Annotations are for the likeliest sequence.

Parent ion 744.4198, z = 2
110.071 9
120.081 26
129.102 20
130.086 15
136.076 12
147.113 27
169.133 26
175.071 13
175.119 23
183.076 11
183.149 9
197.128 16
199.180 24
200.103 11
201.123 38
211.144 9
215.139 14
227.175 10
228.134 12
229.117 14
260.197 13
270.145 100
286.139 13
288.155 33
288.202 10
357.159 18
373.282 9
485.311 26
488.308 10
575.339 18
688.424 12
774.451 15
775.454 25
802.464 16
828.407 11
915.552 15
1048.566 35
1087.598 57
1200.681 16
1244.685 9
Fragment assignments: [(147.11, "y1"), (260.20, "y2"), (373.28, "y3"), (488.31, "y4"), (575.34, "y5"), (688.42, "y6"), (802.46, "y7"), (915.55, "y8"), (1087.60, "y10"), (1200.68, "y11"), (175.07, "b2"), (288.16, "b3"), (129.10, "y1-18"), (130.09, "y1-17"), (270.15, "b3-18"), (199.18, "int(LL-28)"), (201.12, "int(SL)"), (227.18, "int(LL)"), (228.13, "int(LN)"), (229.12, "int(DL)"), (286.14, "int(LGD)")]
Matches:
#1 SSLLGDLNLSDIIK, probability 0.99
Chemical formula: C65H114N16O23
Calculated monoisotopic mass: 1486.8243 Da
Cleavages seen: 11 of 13
Order not shown by the fragments: G5-D6

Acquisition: Species in the dataset: Spodoptera frugiperda and Trichoplusia ni. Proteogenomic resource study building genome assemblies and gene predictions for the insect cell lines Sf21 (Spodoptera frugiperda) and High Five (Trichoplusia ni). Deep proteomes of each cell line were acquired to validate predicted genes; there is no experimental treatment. Experimental condition: strain: Sf21; material: cells; extract: tryptic peptides, high pH reversed-phase prefractionated; method: MaxQuant Andromeda peak list, HCD FTMS. Protease used: trypsin. The software merged each recognised isotope cluster into one peak at charge 1.